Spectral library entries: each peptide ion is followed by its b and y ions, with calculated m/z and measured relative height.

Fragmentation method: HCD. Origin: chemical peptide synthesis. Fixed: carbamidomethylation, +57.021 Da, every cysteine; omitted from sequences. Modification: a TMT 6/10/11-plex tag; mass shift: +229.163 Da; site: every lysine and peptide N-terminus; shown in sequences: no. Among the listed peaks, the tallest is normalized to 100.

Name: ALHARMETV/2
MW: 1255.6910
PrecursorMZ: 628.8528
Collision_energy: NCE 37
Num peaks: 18
110.07 16 Imm-H
118.09 7 y1
219.13 21 y2
301.21 100 b1
311.70 5 b4++
348.18 9 y3
389.75 63 b5++
414.29 77 b2
422.21 5 y7++
455.27 16 b6++
519.79 100 b7++
551.35 74 b3
570.31 28 b8++
622.39 33 b4
635.32 19 y5
706.36 30 y6
843.41 56 y7
956.50 58 y8

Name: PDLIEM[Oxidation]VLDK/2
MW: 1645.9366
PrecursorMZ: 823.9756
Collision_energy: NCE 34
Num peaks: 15
376.28 100 y1
442.25 73 b2
491.30 15 y2
555.33 23 b3
604.39 14 y3
668.42 23 b4
703.46 8 y4
797.46 19 b5
850.49 4 y5
944.50 3 b6
979.53 8 y6
1043.56 3 b7
1156.65 2 b8
1205.70 6 y8
1271.68 7 b9

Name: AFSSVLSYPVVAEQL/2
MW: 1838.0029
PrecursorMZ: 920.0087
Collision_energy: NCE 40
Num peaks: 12
132.10 10 y1
260.16 10 y2
301.21 51 b1
448.28 25 b2
535.31 27 b3
622.34 86 b4
721.41 100 b5
834.49 67 b6
921.52 69 b7
1084.59 13 b8
1181.64 2 b9
1280.71 3 b10

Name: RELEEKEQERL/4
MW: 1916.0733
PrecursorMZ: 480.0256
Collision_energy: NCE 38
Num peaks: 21
132.10 16 y1
193.64 24 b1++
258.16 32 b2++
288.20 32 y2
314.70 4 b3++
379.22 28 b4++
386.27 8 b1
415.25 20 b6+++
417.25 12 y3
443.75 24 b5++
458.27 100 b7+++
500.95 48 b8+++
516.31 44 y6++
543.97 84 b9+++
545.30 32 y4
580.83 52 y7++
645.35 48 y8++
674.35 24 y5
686.90 8 b7++
701.89 24 y9++
766.41 8 y10++

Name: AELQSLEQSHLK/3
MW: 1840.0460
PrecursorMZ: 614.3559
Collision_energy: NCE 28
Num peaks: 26
301.21 4 b1
313.71 54 y3++
357.23 43 y4++
376.28 99 y1
421.26 22 y5++
430.25 12 b2
485.78 19 y6++
489.36 100 y2
542.32 6 y7++
543.33 11 b3
585.84 6 y8++
626.42 62 y3
671.39 28 b4
676.85 47 b10++
706.41 10 y10++
713.45 43 y4
733.40 44 b11++
758.42 40 b5
770.93 4 y11++
841.51 18 y5
871.51 26 b6
970.55 9 y6
1000.55 44 b7
1128.61 18 b8
1170.67 4 y8
1215.64 21 b9

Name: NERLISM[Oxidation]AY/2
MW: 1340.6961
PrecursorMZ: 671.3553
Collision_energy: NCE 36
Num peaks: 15
182.08 83 y1
253.12 59 y2
344.21 26 b1
371.72 17 b4++
400.15 7 y3
428.27 37 b5++
471.78 100 b6++
473.26 39 b2
545.30 63 b7++
580.82 20 b8++
629.36 24 b3
742.44 17 b4
855.52 22 b5
869.45 11 y7
942.56 37 b6